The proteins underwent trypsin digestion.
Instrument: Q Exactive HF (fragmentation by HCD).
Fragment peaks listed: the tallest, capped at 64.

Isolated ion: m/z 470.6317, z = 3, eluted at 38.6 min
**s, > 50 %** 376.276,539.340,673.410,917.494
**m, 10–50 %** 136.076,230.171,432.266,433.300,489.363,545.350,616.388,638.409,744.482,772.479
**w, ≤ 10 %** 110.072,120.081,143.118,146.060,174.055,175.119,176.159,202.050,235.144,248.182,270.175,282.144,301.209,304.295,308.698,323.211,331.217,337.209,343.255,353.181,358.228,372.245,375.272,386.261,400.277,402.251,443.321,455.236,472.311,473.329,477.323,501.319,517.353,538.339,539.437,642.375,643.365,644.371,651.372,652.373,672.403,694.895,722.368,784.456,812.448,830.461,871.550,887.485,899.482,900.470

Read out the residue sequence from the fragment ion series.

The neutral mass is 1408.873 Da for the 3+ precursor at m/z 470.6317.

y ions, from the C-terminus, starting at water plus a proton (19.018):
y1 376.276: +357.258 = K(+229.16)
y2 539.340: +163.064 = Y
y3 638.409: +99.069 = V
Spacing between the final y ion and MH+: 771.47 = unidentified residues

b ions: N-terminus first, starting mass one proton (1.007):
b1 331.217: +330.210 = T with the terminal +229.16
b2 432.266: +101.049 = T
b3 545.350: +113.084 = L/I
b4 616.388: +71.038 = A
b5 673.410: +57.022 = G
b6 772.479: +99.069 = V
b7 871.550: +99.071 = V
The gap from the last b ion to the whole peptide (MH+, less water) is 520.32, which corresponds to a gap consistent with K(+229.16) + Y

The match is [+229.1629]-TTIAGVVYK[+229.1629] (calculated mass 1408.870 Da). The masses do not tell L from I, so that choice is not read from the ladders.

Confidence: near certain, 99%
Assignments: imm(Y) at 136.076, intact tag at 230.171, y2++ at 270.175, b1 at 331.217, y1 at 376.276, b2 at 432.266, a3 at 517.353, y2 at 539.340, b3 at 545.350, b4 at 616.388, y3 at 638.409, b5 at 673.410, a6 at 744.482, b6 at 772.479, b7 at 871.550